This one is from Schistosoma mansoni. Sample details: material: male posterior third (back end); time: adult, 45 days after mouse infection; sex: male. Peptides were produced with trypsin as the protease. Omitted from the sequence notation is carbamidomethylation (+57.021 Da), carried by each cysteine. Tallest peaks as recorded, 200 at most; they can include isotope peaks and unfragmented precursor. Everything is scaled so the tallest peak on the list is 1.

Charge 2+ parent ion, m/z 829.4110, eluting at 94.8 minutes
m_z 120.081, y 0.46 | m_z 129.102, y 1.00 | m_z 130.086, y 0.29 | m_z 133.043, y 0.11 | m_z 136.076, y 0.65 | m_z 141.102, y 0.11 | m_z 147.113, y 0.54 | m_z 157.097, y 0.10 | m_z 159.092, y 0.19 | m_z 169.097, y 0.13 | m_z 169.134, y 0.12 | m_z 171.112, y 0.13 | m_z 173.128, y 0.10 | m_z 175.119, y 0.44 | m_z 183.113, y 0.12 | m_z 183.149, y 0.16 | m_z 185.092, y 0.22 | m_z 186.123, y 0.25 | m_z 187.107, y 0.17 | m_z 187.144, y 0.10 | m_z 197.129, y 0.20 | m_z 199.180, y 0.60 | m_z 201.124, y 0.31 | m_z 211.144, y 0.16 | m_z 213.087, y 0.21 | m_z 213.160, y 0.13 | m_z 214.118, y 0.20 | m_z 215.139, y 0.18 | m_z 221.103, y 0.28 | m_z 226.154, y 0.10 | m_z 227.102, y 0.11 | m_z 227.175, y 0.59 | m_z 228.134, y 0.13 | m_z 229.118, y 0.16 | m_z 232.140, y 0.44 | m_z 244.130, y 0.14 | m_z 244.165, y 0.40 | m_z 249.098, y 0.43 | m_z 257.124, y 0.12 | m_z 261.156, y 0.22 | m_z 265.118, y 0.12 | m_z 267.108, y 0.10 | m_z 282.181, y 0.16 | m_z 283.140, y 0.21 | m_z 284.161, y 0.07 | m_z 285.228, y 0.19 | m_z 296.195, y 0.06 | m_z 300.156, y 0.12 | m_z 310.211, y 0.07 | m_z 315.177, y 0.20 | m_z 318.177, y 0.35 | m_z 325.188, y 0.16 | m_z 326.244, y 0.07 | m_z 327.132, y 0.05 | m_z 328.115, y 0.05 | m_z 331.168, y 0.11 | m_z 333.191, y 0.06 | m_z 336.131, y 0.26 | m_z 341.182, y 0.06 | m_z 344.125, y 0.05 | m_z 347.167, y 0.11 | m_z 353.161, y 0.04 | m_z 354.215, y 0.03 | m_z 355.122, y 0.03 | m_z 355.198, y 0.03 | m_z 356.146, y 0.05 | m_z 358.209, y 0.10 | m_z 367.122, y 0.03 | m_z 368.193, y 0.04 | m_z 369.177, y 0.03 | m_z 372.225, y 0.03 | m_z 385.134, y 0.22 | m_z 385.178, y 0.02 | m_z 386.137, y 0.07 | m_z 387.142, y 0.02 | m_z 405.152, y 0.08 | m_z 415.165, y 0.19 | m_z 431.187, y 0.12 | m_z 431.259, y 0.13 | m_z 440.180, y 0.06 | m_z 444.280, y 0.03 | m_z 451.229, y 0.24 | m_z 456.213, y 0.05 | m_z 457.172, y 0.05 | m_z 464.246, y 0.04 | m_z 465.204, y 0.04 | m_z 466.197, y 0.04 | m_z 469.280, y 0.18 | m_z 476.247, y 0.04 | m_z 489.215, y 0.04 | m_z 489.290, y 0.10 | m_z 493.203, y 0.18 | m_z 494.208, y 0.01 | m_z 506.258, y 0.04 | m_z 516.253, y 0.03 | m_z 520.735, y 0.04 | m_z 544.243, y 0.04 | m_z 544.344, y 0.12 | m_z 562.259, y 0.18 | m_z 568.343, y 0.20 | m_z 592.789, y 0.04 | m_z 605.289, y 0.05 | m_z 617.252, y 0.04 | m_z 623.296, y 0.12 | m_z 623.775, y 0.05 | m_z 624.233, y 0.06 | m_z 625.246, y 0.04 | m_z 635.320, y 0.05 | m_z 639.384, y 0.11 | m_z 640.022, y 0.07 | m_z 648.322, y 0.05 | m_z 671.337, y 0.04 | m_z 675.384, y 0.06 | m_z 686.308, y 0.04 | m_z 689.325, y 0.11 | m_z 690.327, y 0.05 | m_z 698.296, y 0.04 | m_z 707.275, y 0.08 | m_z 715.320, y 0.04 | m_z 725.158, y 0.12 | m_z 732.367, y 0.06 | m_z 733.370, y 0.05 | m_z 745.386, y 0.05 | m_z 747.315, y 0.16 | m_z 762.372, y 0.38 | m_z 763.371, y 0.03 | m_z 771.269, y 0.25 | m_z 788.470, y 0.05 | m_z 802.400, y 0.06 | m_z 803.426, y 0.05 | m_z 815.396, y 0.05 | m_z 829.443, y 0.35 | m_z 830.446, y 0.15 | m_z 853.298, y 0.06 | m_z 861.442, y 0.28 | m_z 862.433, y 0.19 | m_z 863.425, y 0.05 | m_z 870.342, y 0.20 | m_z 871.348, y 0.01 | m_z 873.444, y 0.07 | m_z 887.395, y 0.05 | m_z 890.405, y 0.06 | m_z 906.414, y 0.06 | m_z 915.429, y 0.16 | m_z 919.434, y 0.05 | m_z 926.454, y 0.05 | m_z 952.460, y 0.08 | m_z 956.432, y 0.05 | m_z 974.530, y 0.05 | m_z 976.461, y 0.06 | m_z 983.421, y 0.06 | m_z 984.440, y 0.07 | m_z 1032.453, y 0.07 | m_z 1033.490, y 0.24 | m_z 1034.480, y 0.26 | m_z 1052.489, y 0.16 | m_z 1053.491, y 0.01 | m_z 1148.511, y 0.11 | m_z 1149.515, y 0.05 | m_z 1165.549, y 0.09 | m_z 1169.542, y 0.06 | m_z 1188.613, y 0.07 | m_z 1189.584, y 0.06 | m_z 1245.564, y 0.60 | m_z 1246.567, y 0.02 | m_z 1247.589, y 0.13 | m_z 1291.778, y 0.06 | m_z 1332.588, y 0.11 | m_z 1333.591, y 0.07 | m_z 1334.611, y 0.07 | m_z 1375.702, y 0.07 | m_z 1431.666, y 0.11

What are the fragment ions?
147.113: y1 +K, 261.156: y2 +N, 318.177: y3 +G, 431.259: y4 +I, 544.344: y5 +L, 675.384: y6 +M, 788.470: y7 +I, 444.280: y8++ +V, 249.098: b2 +[Gln->pyro-Glu]-QH, 336.131: b3 +S, 624.233: b6 +SSN, 771.269: b7 +M[Oxidation], 870.342: b8 +V, 983.421: b9 +I, 129.102: y1-H2O, 130.086: y1-NH3, 244.130: y2-NH3, 405.152: b4-H2O, 707.275: b7-CH4SO, 221.103: a2, 871.348: b8 M+1

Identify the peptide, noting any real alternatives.
[Gln->pyro-Glu]-QHSSSNM[Oxidation]VIMLIGNK
Match probability: 0.90
Also possible: n/a

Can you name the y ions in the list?
y1, y2, y3, y4, y5, y6, y7 and y8.

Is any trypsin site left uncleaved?
Missed sites: 0.